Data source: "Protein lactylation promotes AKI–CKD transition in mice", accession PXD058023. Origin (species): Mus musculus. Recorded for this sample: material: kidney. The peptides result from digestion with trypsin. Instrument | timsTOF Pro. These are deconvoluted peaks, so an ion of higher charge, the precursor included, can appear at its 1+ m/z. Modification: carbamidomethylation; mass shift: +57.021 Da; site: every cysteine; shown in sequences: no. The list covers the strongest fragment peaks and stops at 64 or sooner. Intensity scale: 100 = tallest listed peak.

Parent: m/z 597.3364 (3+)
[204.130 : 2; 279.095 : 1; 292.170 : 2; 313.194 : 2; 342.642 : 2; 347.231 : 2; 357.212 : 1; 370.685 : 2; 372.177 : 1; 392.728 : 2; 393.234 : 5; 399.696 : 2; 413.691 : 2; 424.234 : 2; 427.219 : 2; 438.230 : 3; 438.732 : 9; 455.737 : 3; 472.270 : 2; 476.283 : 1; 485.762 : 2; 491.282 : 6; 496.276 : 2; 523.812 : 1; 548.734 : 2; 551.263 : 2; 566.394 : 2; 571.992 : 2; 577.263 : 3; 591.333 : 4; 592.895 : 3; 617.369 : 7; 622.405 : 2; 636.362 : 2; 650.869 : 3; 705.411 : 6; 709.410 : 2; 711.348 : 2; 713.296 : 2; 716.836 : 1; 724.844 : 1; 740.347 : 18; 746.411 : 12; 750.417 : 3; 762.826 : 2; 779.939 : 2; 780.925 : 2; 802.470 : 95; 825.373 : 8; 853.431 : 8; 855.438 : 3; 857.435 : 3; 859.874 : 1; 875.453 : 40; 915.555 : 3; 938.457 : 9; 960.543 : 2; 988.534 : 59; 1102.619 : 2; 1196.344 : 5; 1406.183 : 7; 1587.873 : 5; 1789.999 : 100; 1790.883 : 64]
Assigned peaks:
491.282 → y5
705.411 → y6 +K[hydroxyisobutyryl]
802.470 → y7 +P
915.555 → y8 +L
357.212 → b3 +KVE
617.369 → b5 +FI
746.411 → b6 +E
875.453 → b7 +E
438.230 → b7++
988.534 → b8 +L
750.417 → b12++
392.728 → y7-H2O++
857.435 → b7-H2O
485.762 → b8-H2O++
960.543 → a8
591.333 → p-H2O+++
1789.999 → p
372.177 → internal-IEE
Assignment: KVEFIEELPK[hydroxyisobutyryl]TVSGK
P(correct): 0.90
Modified residues: hydroxyisobutyrylation on K10
Formula: C82H136N18O26
Precursor mass error: +0.0 ppm
Explained intensity: 62%
Cleavages seen: 8 of 14
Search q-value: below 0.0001
Protein: Acyl-coenzyme A synthetase ACSM3, mitochondrial (Acsm3, Q3UNX5)
Location: 552-566
Taxon: Mus musculus
Observed mass: 1788.987 Da